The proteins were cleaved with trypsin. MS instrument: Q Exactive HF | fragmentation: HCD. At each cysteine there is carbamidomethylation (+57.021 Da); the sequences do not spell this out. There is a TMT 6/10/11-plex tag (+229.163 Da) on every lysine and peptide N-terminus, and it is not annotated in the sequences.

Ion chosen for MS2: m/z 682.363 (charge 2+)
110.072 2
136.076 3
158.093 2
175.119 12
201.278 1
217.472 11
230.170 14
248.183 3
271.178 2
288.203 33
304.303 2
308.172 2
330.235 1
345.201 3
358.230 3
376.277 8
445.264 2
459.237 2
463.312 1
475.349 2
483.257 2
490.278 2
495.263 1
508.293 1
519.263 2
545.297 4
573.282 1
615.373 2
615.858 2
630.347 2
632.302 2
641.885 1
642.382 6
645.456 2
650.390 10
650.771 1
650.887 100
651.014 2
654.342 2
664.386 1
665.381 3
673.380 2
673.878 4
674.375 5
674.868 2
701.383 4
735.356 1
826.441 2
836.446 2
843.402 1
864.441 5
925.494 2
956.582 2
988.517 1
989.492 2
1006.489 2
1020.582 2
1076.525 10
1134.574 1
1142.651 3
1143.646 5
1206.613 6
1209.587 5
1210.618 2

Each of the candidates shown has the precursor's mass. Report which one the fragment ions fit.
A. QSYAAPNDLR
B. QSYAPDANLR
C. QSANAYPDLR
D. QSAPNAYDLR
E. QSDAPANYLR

C
For the b and y ions, the match counts are 6 for A, 6 for B, 9 for C, 6 for D and 6 for E.

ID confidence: very high, 99%
Peak annotations: 175.119 is y1, 288.203 is y2, 1006.489 is y9, 358.230 is b1, 445.264 is b2, 630.347 is b4, 701.383 is b5, 864.441 is b6, 1076.525 is b8, 158.093 is y1-NH3, 271.178 is y2-NH3, 483.257 is y4-NH3, 330.235 is a1, 836.446 is a6, 136.076 is Imm-Y, 230.170 is cleaved tag